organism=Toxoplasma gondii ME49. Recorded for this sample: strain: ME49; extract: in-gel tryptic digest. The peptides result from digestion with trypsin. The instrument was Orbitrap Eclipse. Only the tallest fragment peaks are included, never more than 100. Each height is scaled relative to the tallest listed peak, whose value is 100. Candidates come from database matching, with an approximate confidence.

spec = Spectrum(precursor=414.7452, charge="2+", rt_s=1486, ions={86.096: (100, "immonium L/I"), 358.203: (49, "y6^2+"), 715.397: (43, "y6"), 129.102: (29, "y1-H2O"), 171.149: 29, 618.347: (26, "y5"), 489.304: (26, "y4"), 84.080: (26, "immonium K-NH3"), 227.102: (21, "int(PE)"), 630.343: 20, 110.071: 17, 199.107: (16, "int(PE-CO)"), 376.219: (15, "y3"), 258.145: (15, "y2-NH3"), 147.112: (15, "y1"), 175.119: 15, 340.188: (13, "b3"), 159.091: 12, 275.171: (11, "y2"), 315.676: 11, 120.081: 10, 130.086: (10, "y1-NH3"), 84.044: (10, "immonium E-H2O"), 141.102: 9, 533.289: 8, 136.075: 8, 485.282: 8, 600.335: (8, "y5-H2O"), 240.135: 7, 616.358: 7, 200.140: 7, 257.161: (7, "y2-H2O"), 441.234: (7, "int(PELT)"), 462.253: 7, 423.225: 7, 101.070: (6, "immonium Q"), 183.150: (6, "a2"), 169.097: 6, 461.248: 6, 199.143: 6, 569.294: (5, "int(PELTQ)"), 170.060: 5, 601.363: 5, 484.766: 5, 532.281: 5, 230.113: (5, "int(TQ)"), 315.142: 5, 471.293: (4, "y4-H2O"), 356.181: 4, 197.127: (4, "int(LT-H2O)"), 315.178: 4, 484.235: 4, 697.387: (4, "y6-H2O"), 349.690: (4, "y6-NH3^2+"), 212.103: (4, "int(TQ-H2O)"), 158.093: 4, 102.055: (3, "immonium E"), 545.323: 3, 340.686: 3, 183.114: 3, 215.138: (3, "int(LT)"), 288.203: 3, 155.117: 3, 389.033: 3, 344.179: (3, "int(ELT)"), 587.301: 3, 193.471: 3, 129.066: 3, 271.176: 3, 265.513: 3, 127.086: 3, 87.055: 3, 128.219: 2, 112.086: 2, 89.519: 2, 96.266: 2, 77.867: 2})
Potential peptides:
1. IPELTQK | very strong
Mass error: +0.7 ppm | Backbone bonds with an ion: 6 of 6 | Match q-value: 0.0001 | Protein match: Chaperone clpB protein, putative (TGME49_268650, S8F0V8) | Residues: 619-625